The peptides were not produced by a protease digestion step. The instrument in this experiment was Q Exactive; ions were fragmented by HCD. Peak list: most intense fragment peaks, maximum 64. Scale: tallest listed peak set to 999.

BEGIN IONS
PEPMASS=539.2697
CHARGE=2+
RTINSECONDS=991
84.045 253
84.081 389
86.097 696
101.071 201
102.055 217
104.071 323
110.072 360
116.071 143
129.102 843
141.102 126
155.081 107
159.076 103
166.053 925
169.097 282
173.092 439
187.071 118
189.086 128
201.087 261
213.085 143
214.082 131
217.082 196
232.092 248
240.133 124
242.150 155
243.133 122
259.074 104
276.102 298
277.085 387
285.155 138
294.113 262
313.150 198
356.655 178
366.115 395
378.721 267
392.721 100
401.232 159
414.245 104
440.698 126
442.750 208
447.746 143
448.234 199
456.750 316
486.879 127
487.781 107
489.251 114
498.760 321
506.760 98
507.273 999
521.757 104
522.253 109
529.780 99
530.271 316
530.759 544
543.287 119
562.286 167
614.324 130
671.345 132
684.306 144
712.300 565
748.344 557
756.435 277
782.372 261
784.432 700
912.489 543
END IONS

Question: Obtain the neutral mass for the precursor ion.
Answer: Evaluating 2 × (m/z − 1.00728) gives 1076.525 Da.

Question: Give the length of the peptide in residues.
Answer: 9 amino acid residues.

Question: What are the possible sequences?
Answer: REKEAGLQM[Oxidation] 99%

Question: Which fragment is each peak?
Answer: precursor-CH4SO++ = 507.27 | y1+ = 166.05 | b7+ = 784.43 | imm. L/I = 86.10 | precursor-NH3++ = 530.76 | b8+ = 912.49 | imm. K-NH3 = 84.08 | y2-NH3+ = 277.09 | precursor-H2O++ = 530.27 | b8++ = 456.75 | y2-H2O+ = 276.10 | a7+ = 756.44 | y2+ = 294.11 | imm. E-H2O = 84.05 | imm. E = 102.06 | imm. Q = 101.07 | b8-NH3++ = 448.23 | AGL internal = 242.15 | b8-H2O++ = 447.75 | b6+ = 671.35 | b5+ = 614.32 | b4+ = 543.29 | b3+ = 414.25 | b7++ = 392.72

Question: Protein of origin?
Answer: Ubiquitin conjugation factor E4 A (UBE4A, Q14139), residues 830 to 838.

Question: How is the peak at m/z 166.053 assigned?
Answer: m/z 166.053: y1+, the last residue (M), charge 1+.

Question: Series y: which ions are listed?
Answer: y1 and y2.

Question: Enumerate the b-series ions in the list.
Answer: b3, b4, b5, b6, b7 and b8.